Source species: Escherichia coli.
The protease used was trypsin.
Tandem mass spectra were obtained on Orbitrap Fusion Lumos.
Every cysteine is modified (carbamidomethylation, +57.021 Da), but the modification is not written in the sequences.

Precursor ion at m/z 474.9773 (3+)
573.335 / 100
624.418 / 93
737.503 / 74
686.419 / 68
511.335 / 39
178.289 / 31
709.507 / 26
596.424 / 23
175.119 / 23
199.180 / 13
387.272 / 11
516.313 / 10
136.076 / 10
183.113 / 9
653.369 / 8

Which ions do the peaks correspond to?
y5	573.335
b6	624.418
b7	737.503
y6	686.419
b5	511.335
a7	709.507
a6	596.424
y1	175.119
y3	387.272
y4	516.313

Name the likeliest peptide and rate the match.
RVVVGLLLGEVIR
Confidence: 99%

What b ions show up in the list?
b5, b6 and b7.

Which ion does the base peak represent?
For m/z 573.335, the assignment is y5: the last 5 residues (GEVIR), charge 1+.

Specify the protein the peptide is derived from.
Trigger factor (tig, P0A851), residues 344 to 356.